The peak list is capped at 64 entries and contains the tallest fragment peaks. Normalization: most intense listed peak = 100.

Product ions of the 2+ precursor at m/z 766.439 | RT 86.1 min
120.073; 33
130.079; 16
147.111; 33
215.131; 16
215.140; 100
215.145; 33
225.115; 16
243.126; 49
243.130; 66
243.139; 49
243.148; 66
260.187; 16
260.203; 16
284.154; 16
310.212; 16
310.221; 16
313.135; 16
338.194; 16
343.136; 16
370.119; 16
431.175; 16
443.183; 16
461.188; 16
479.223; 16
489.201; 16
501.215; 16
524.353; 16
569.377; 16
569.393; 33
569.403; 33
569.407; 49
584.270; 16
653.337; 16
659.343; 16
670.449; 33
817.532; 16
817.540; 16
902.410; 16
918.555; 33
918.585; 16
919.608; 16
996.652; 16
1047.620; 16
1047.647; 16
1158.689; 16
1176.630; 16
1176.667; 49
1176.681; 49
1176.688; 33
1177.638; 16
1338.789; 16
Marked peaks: {"y1": 147.111, "y5": 569.403, "y6": 670.449, "y7": 817.532, "y8": 918.555, "y9": 1047.620, "y10": 1176.667, "b2": 243.130, "a2": 215.140, "int PLV": 310.212}
Proposed peptides:
* ELIEETFTPLVLK | 99%
PTMs: none; Elemental formula: C72H118N14O22; Theoretical neutral mass: 1530.8545 Da; Measured neutral mass: 1530.863 Da

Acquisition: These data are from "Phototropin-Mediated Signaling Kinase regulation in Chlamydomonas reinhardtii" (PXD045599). Derived from Chlamydomonas reinhardtii. Digestion: trypsin. The instrument was TripleTOF 5600.